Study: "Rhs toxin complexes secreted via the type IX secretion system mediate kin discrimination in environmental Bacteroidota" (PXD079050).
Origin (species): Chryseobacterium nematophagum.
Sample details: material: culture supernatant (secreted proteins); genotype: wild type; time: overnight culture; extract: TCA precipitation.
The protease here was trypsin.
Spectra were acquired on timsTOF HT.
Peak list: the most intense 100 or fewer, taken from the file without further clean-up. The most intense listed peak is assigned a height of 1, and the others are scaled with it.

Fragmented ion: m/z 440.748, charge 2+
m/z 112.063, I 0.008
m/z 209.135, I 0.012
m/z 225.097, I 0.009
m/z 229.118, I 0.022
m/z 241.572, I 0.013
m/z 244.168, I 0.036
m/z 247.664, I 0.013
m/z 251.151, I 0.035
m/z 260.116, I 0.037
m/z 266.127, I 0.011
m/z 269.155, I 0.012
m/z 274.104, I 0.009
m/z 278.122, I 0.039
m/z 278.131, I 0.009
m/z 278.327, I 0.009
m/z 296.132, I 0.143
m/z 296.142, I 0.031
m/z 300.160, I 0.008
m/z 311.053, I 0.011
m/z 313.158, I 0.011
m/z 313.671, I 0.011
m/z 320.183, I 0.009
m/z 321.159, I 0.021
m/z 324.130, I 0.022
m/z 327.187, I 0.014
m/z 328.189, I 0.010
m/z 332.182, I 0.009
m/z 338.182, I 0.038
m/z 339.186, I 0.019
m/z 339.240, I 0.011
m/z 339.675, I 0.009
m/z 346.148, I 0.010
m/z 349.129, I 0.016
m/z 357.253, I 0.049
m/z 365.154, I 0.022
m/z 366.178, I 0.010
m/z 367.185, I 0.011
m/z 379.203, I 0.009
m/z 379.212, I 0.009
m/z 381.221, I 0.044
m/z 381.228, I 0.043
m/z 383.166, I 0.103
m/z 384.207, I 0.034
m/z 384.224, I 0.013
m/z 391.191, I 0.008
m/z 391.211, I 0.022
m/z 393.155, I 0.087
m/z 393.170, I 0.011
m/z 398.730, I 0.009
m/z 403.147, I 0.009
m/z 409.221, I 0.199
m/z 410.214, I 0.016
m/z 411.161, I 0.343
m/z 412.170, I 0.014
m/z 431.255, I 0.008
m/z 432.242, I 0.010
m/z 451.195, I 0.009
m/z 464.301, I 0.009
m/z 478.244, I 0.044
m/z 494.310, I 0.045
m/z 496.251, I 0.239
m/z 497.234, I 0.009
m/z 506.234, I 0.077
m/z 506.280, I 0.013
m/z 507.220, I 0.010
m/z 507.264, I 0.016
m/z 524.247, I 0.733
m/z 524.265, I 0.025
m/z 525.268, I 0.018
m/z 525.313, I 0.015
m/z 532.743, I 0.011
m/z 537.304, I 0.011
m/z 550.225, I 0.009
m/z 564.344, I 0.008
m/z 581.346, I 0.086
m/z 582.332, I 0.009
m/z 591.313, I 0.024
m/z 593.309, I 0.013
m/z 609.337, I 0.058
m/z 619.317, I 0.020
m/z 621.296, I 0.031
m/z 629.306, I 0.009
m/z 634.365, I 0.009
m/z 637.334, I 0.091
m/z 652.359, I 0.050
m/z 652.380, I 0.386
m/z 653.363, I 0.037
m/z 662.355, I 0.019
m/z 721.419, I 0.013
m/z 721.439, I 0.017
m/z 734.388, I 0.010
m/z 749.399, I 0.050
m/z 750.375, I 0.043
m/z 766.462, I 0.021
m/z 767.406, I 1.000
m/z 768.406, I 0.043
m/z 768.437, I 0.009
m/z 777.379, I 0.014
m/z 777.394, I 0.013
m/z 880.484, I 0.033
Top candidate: IN[Deamidated]ASHLPK (very high)
Molecular formula: C39H65N11O12 | Calculated mass: 879.4814 Da | Observed mass: 879.481 Da | Stretches of unproven order: none
What each peak is: 767.406 y(7)+, 524.247 b(5)+, 652.380 y(6)+, 411.161 int(N[Deamidated]ASH), 496.251 a(5)+, 409.221 int(ASHL), 637.334 b(6)+, 581.346 y(5)+, 506.234 b(5)-H2O+, 609.337 a(6)+, 749.399 y(7)-H2O+, 357.253 y(3)+, 494.310 y(4)+, 768.406 y(7)+ M+1, 750.375 y(7)-NH3+, 338.182 int(SHL), 244.168 y(2)+, 251.151 int(HL), 384.207 y(7)++, 229.118 b(2)+, 619.317 b(6)-H2O+, 339.186 int(SHL) M+1, 339.240 y(3)-H2O+, 734.388 b(7)+, 507.220 b(5)-NH3+, 432.242 prec-NH3++, 225.097 int(SH), 274.104 int(N[Deamidated]AS), 634.365 y(6)-H2O+, 300.160 b(3)+